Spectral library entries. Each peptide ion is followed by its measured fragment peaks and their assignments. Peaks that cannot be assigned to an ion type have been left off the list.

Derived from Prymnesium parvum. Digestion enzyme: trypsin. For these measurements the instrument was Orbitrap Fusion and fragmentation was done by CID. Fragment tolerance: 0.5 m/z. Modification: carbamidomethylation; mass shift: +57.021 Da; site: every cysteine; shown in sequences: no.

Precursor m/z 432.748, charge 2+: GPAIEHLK
147.09 6 y1
155.08 6 b2
226.16 9 b3
311.23 9 a4 or y5-H2O^2
423.75 100 precursor-H2O^2
526.30 16 y4
639.39 13 y5
640.32 6 y5+i
710.46 13 y6
711.39 5 y6+i
718.38 7 b7
Estimated confidence: 0.98

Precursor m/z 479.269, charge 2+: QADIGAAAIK
147.14 1 y1
200.17 1 b2
260.27 2 y2
331.31 3 y3
402.34 5 y4
411.22 8 b4-NH3
428.26 2 b4
468.25 3 b5-NH3
470.35 100 precursor-H2O^2
473.31 3 y5
530.38 30 y6
539.31 3 b6-NH3
610.37 2 b7-NH3
681.31 3 b8-NH3
758.49 4 y8
794.45 3 b9-NH3
Estimated confidence: 0.99

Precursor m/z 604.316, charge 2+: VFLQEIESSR
219.20 43 a2
247.16 72 b2
262.18 11 y2
332.25 14 a3
349.22 59 y3
360.18 33 b3
478.23 71 y4
479.15 12 y4+i
481.22 50 y8^2
488.28 26 b4
554.79 12 y9^2
591.33 48 y5
592.31 14 y5+i
595.28 42 precursor-H2O^2
617.37 24 b5
720.39 78 y6
721.31 22 y6+i
730.43 39 b6
731.38 15 b6+i
848.47 96 y7
849.41 31 y7+i
859.45 23 b7
961.54 100 y8
962.56 40 y8+i
Estimated confidence: 0.99